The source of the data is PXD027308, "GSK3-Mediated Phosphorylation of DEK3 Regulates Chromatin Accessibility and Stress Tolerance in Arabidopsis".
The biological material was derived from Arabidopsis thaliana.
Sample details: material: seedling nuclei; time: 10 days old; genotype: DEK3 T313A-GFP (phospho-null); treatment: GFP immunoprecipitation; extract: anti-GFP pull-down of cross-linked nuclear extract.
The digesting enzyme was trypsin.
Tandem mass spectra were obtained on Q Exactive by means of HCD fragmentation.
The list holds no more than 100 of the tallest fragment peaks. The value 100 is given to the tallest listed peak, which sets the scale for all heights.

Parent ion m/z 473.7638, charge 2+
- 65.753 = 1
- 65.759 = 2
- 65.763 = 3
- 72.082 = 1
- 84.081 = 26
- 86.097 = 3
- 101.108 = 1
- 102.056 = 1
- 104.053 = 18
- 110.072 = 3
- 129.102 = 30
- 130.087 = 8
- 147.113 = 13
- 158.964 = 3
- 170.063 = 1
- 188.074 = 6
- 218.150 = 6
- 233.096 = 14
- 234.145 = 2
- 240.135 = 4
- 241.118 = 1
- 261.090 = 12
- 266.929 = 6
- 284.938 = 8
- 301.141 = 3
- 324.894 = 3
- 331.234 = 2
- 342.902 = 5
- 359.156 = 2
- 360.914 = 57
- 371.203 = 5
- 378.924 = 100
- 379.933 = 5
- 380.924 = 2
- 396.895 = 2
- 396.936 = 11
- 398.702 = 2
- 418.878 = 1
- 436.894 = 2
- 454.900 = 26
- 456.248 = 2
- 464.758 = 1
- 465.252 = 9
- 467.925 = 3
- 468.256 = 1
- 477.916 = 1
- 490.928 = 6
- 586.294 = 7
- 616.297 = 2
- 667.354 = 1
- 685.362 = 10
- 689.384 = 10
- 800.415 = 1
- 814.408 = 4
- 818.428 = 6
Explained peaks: y1-H2O 129.102; imm K-NH3 84.081; y1 147.113; y6 689.384; parent-NH3^2 465.252; y1-NH3 130.087; y7 818.428; y2 218.150; b2-H2O 240.135; imm L/I 86.097; b5 616.297; y3 331.234; a1 101.108; parent-H2O^2 464.758; imm E 102.056; b2-NH3 241.118; b7 800.415
Matches:
  KETQELAK, probability 85%
  something unlisted, probability 15%
Elemental formula: C40H71N11O15 | Calculated mass: 945.5131 Da | Precursor error: -0.1 ppm | Intensity explained: 27% | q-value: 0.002